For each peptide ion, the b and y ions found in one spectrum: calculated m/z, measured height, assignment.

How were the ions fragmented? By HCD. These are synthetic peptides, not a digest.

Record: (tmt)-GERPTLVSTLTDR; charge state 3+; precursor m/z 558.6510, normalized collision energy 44
175.119 : 999 (y1)
286.671 : 150 (b3²⁺)
287.192 : 50 (b1)
290.146 : 50 (y2)
385.722 : 30 (b5²⁺)
391.194 : 80 (y3)
416.234 : 140 (b2)
442.264 : 100 (b6²⁺)
491.798 : 60 (b7²⁺)
504.278 : 90 (y4)
535.314 : 170 (b8²⁺)
572.335 : 110 (b3)
585.838 : 200 (b9²⁺)
605.325 : 110 (y5)
629.859 : 30 (y11²⁺)
642.380 : 60 (b10²⁺)
692.357 : 370 (y6)
692.904 : 20 (b11²⁺)
750.417 : 140 (b12²⁺)
791.426 : 220 (y7)
904.510 : 70 (y8)
1005.557 : 30 (y9)
1069.620 : 20 (b8)
1102.610 : 180 (y10)
1170.668 : 30 (b9)

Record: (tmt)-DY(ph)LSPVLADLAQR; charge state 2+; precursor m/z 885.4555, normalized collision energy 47
175.119 : 669 (y1)
303.178 : 100 (y2)
345.197 : 959 (b1)
374.215 : 160 (y3)
487.299 : 999 (y4)
588.227 : 470 (b2)
602.326 : 60 (y5)
701.311 : 210 (b3)
786.447 : 60 (y7)
788.343 : 350 (b4)
885.396 : 30 (b5)
982.568 : 90 (y9)
984.464 : 160 (b6)
1069.600 : 50 (y10)
1097.548 : 20 (b7)
1182.684 : 20 (y11)
1283.612 : 30 (b9)
1425.714 : 20 (y12)

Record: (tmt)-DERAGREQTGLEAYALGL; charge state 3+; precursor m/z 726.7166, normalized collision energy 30
132.102 : 140 (y1)
189.123 : 310 (y2)
302.207 : 100 (y3)
345.197 : 180 (b1)
373.245 : 20 (y4)
457.754 : 20 (b6²⁺)
474.240 : 10 (b2)
522.275 : 20 (b7²⁺)
665.339 : 20 (b10²⁺)
721.881 : 20 (b11²⁺)
786.402 : 240 (b12²⁺)
821.921 : 360 (b13²⁺)
852.955 : 10 (y16²⁺)
903.453 : 549 (b14²⁺)
917.476 : 100 (y17²⁺)
938.971 : 999 (b15²⁺)
995.513 : 210 (b16²⁺)
1024.024 : 120 (b17²⁺)

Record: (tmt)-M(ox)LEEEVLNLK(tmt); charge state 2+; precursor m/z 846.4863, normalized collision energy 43
376.276 : 999 (y1)
377.206 : 240 (b1)
489.360 : 519 (y2)
490.290 : 40 (b2)
603.403 : 579 (y3)
619.332 : 60 (b3)
716.487 : 420 (y4)
748.375 : 50 (b4)
877.417 : 90 (b5)
944.598 : 90 (y6)
976.486 : 40 (b6)
1073.640 : 80 (y7)
1089.570 : 20 (b7)
1202.683 : 50 (y8)
1315.767 : 50 (y9)

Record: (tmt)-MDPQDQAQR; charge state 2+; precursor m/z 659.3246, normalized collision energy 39
175.119 : 190 (y1)
303.178 : 20 (y2)
361.211 : 130 (b1)
374.215 : 30 (y3)
476.238 : 999 (b2)
502.273 : 430 (y4)
573.290 : 20 (b3)
617.300 : 30 (y5)
701.349 : 60 (b4)
816.376 : 190 (b5)
842.411 : 739 (y7)
944.435 : 50 (b6)
957.438 : 30 (y8)
1015.472 : 30 (b7)
1143.530 : 20 (b8)

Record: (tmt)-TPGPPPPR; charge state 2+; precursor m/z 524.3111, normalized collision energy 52
175.119 : 170 (y1)
272.172 : 40 (y2)
331.218 : 180 (b1)
369.224 : 90 (y3)
466.277 : 140 (y4)
485.292 : 999 (b3)
563.330 : 90 (y5)
620.352 : 60 (y6)
717.404 : 140 (y7)